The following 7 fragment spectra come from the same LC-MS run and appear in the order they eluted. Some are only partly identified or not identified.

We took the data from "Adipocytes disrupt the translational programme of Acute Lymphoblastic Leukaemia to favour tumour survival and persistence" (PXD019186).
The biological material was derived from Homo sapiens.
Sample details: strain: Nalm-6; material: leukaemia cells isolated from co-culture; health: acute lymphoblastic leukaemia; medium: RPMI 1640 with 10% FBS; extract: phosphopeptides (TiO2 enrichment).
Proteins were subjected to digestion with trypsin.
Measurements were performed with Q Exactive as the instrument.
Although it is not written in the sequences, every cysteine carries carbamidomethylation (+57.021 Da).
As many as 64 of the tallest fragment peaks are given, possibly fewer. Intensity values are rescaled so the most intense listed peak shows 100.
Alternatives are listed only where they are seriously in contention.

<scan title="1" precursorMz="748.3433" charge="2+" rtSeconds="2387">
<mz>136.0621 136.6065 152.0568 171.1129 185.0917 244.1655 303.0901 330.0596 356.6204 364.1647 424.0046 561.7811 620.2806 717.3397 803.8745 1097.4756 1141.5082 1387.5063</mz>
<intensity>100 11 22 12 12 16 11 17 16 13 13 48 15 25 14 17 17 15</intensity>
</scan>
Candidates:
* VASPSQGQVGSSS[+79.9663]PK | 30%
* VASPSQGQVGS[+79.9663]SSPK | 10%
* VAS[+79.9663]PSQGQVGSSSPK | 5%
* VASPSQGQVGSS[+79.9663]SPK | 5%
Localization is not certain.
Assigned peaks under the best match: y11 at 1141.5082 | y2 at 244.1655 | b2 at 171.1129

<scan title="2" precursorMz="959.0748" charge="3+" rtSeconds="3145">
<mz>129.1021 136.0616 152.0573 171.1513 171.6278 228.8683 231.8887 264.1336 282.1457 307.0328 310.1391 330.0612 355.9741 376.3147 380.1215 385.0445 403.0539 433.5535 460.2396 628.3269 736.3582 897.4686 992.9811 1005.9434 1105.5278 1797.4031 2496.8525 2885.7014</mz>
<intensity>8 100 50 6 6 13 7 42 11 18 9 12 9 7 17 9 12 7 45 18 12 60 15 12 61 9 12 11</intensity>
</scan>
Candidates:
* TS[+79.9663]PTTPEASATNS[+79.9663]PCTSKPATPAPSEK | 20%
* TSPTT[+79.9663]PEASATNS[+79.9663]PCTSKPATPAPSEK | 10%
* TS[+79.9663]PTTPEASATNSPCTS[+79.9663]KPATPAPSEK | 5%
Localization is not certain.
Assigned peaks under the best match: y22-H3PO4++ at 1105.5278 | y9 at 897.4686 | y4 at 460.2396 | y6 at 628.3269 | y19++ at 1005.9434 | y1-H2O at 129.1021

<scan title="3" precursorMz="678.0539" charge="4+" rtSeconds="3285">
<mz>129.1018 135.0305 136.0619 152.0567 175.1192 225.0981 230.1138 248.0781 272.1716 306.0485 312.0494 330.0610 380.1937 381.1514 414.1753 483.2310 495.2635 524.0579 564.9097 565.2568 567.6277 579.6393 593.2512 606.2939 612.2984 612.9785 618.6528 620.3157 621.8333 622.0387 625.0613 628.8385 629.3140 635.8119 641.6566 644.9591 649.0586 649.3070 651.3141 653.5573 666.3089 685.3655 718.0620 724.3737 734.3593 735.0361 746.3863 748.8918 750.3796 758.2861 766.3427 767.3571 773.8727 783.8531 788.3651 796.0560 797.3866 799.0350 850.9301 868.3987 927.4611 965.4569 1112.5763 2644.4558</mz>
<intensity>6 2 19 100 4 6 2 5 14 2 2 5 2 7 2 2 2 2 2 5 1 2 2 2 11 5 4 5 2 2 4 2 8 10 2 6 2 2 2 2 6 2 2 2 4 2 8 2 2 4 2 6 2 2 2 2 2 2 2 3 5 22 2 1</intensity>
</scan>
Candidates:
* HSSS[+79.9663]PLS[+79.9663]PGGPTHLTKPTTTSSSER | 65%
* HSS[+79.9663]SPLS[+79.9663]PGGPTHLTKPTTTSSSER | 15%
Localization is not certain.
Assigned peaks under the best match: y9 at 965.4569 | b4-H3PO4 at 381.1514 | y6 at 666.3089 | y7 at 767.3571 | b2 at 225.0981 | y5 at 565.2568 | y18++ at 927.4611 | y18+++ at 618.6528 | b7-H3PO4 at 758.2861 | y1 at 175.1192 | y8 at 868.3987 | prec-H3PO4++++ at 653.5573 | y9++ at 483.2310

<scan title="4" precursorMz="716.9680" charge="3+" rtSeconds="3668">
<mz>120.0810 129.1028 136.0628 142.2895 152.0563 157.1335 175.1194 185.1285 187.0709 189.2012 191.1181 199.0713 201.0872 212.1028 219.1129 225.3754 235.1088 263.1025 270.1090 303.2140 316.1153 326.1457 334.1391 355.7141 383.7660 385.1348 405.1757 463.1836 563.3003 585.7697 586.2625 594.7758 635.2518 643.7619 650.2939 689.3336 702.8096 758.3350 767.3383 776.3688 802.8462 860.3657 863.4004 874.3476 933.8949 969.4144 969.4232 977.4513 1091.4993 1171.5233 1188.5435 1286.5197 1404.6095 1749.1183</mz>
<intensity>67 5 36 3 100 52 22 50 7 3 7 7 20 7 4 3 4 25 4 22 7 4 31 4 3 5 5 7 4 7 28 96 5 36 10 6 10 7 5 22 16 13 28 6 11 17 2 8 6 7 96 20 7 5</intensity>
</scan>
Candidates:
* IAFDAESEPNNSSGS[+79.9663]MEKR | 90%
* IAFDAESEPNNSS[+79.9663]GSMEKR | 10%
Localization is not certain.
Modified residues: phosphorylation on S15
Chemical formula: C84H134N25O37PS
Intensity explained: 76%
Assigned peaks under the best match: y11-H3PO4++ at 594.7758 | y11-H3PO4 at 1188.5435 | imm(F) at 120.0810 | a2 at 157.1335 | b2 at 185.1285 | y11++ at 643.7619 | internal-AFD at 334.1391 | y8-H3PO4 at 863.4004 | internal-FD at 263.1025 | y1 at 175.1194 | y7-H3PO4 at 776.3688 | y2 at 303.2140 | y11 at 1286.5197 | internal-AE at 201.0872 | y18-H3PO4++ at 969.4144 | y15-H3PO4++ at 802.8462 | y16-H3PO4++ at 860.3657 | y17-H3PO4++ at 933.8949 | y13-H3PO4++ at 702.8096 | y9-H3PO4 at 977.4513 | internal-FDAE at 463.1836 | internal-AF-CO at 191.1181 | internal-PN at 212.1028 | internal-DAE at 316.1153 | y13-H3PO4 at 1404.6095 | internal-DA at 187.0709 | y6-H3PO4 at 689.3336 | y7 at 874.3476 | y10-H3PO4 at 1091.4993 | y14-H3PO4++ at 767.3383 | y11-NH3++ at 635.2518 | internal-AFDA at 405.1757 | internal-FD-CO at 235.1088 | y4 at 563.3003 | internal-PNN at 326.1457 | internal-AF at 219.1129

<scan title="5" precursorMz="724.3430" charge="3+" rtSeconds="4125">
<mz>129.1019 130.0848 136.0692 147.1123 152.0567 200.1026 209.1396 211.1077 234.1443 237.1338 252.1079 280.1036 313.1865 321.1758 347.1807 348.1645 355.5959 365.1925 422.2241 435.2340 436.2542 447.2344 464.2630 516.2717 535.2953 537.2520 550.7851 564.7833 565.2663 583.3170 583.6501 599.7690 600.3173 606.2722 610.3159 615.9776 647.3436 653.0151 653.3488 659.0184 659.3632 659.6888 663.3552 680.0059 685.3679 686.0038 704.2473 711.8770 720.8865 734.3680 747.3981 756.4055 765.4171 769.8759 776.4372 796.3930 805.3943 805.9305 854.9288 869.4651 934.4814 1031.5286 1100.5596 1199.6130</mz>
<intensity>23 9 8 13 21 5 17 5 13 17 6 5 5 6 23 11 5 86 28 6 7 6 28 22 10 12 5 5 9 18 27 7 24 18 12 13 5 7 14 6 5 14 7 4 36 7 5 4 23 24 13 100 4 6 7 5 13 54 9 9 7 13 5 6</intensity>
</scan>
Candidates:
* LNHVAAGLVS[+79.9663]PSLKS[+79.9663]DTSSK | 99%
Modified residues: phosphorylation on S10 and phosphorylation on S15
Chemical formula: C86H149N25O36P2
Intensity explained: 49%
Assigned peaks: b3 at 365.1925 | b4 at 464.2630 | y4 at 422.2241 | y7-H3PO4 at 734.3680 | y1-H2O at 129.1019 | b3-H2O at 347.1807 | y10-H3PO4++ at 516.2717 | y6-H3PO4 at 606.2722 | internal-HV-CO at 209.1396 | internal-HV at 237.1338 | y2 at 234.1443 | y1 at 147.1123 | y10-H3PO4 at 1031.5286 | y16-H3PO4++ at 805.3943 | y5 at 537.2520 | b3-NH3 at 348.1645 | b5 at 535.2953 | y1-NH3 at 130.0848 | y17-H3PO4++ at 854.9288 | b7 at 663.3552 | y11-H3PO4++ at 599.7690 | y9-H3PO4 at 934.4814 | b8 at 776.4372 | y3 at 321.1758 | y15-H3PO4++ at 769.8759 | b4-NH3 at 447.2344 | internal-NH at 252.1079 | internal-AAGL at 313.1865 | y6 at 704.2473 | b2-NH3 at 211.1077 | internal-AAG at 200.1026

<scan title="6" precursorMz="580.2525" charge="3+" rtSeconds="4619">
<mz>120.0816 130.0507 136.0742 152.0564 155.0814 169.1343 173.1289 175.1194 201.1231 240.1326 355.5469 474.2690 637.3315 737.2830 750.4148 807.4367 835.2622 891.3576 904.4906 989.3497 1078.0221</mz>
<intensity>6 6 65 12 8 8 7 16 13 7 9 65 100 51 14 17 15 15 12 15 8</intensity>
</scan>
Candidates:
* [+42.0106]-S[+79.9663]ESGHSQPGLYGIER | 30%
* [+42.0106]-SES[+79.9663]GHSQPGLYGIER | 30%
* [+42.0106]-SESGHS[+79.9663]QPGLYGIER | 25%
Localization is not certain.
Assigned peaks under the best match: y5 at 637.3315 | y4 at 474.2690 | imm(Y) at 136.0742 | b7-H3PO4 at 737.2830 | y7 at 807.4367 | y1 at 175.1194 | b7 at 835.2622 | b9-H3PO4 at 891.3576 | y6 at 750.4148 | y8 at 904.4906 | internal-PG at 155.0814

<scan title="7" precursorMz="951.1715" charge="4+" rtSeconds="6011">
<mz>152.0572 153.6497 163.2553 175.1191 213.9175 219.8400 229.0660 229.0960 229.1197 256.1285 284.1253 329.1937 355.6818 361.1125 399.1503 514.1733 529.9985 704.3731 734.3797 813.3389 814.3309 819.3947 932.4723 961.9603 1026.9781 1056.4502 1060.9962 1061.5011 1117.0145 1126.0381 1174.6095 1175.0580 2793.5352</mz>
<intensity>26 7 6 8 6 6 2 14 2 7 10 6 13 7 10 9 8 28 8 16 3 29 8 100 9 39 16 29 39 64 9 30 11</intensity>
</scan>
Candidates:
* ADPGEDDLGGTVDIVES[+79.9663]EPENDHGVELLDQNSSIR | 90%
Modified residues: phosphorylation on S17
Chemical formula: C153H242N43O68P
Intensity explained: 53%
Assigned peaks: y17++ at 961.9603 | y21-H3PO4++ at 1175.0580 | y7 at 819.3947 | y19-H3PO4++ 13C at 1061.5011 | y6 at 704.3731 | y19-H3PO4++ at 1060.9962 | b8 at 813.3389 | b3 at 284.1253 | internal-DPGE at 399.1503 | y10 at 1174.6095 | y8 at 932.4723 | y1 at 175.1191 | y13++ at 734.3797 | a3 at 256.1285 | internal-DL at 229.1197